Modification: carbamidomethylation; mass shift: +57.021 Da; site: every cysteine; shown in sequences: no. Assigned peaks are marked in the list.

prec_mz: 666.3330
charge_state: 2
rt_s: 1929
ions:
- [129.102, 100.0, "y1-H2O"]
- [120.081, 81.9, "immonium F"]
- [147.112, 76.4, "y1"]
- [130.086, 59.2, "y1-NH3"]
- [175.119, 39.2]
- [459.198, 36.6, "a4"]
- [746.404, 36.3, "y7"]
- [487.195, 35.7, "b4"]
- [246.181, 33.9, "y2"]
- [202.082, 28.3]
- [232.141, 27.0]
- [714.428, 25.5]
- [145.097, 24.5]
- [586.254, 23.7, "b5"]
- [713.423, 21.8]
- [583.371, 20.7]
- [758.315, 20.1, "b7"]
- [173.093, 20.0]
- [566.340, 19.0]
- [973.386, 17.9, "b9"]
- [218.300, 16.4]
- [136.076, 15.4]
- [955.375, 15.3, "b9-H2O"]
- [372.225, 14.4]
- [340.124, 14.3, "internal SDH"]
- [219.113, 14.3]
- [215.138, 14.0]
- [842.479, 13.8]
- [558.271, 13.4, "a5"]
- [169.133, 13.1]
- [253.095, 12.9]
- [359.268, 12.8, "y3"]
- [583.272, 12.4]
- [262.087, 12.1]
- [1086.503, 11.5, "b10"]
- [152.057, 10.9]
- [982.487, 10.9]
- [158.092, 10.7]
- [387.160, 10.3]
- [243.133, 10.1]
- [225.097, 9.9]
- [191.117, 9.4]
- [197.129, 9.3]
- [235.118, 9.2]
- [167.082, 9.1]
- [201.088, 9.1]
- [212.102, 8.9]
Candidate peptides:
- FSDHVGDNTLVK (firm)
Chemical formula: C58H90N16O20 | Error: -0.2 ppm | Bonds covered: 6 of 11 | Organism: Proteus mirabilis | Measured neutral mass: 1330.651 Da | Order not fixed by the main ion series: F1-H4, G6-D7, N8-T9

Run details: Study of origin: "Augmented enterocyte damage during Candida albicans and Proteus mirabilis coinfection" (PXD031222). Species in the dataset: Candida albicans and Proteus mirabilis HI4320. Conditions of this sample: strain: HI4320; medium: KBM cell culture medium; treatment: none (unconditioned medium); time: 5 h. The protease here was trypsin. MS used: Q Exactive HF.